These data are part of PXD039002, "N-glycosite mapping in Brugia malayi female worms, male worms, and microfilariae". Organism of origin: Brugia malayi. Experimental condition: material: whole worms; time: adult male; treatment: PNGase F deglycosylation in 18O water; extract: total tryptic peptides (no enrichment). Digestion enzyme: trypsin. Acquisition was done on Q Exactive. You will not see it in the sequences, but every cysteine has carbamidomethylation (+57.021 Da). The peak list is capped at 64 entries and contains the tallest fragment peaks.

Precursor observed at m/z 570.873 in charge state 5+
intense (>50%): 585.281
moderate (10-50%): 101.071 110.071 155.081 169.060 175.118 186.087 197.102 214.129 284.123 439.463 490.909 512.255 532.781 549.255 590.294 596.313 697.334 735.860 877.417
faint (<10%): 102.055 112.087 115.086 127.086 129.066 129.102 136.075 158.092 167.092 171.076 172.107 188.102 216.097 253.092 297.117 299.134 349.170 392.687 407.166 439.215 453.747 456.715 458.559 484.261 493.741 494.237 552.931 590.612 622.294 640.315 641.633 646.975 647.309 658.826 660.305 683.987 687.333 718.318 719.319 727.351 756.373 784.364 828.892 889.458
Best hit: GRP[Oxidation]GQQGSQGQPGEPGHDGTPGRP[Oxidation]GPPGR
Chance of being right: 0.35
Competing matches: GRP[Oxidation]GQQGSQGQPGEPGHDGTPGRPGPP[Oxidation]GR 0.35
The site of the modification is ambiguous.
Identified fragments, taking the likeliest candidate: 175.118 y1, 596.313 y6, 453.747 y9++, 532.781 y11++, 590.294 y12++, 658.826 y13++, 687.333 y14++, 458.559 y14+++, 735.860 y15++, 490.909 y15+++, 828.892 y17++, 552.931 y17+++, 877.417 y18++, 585.281 y18+++, 646.975 y20+++, 214.129 b2, 512.255 b5, 640.315 b6, 697.334 b7, 349.170 b7++, 784.364 b8, 392.687 b8++, 456.715 b9++, 549.255 b11++, 158.092 y1-NH3, 889.458 y9-NH3, 727.351 y15-NH3++, 197.102 b2-NH3, 484.261 a5, 756.373 a8, 127.086 int. PG-CO, 155.081 int. PG, 171.076 int. P[Oxidation]G, 186.087 int. GQ, 188.102 int. SQ-CO, 216.097 int. SQ, 253.092 int. HD, 284.123 int. PGE, 299.134 int. P[Oxidation]GQ, 407.166 int. PGHD, 101.071 immonium Q, 102.055 immonium E, 110.071 immonium H, 112.087 immonium R-NH3, 647.309 y20+++ iso1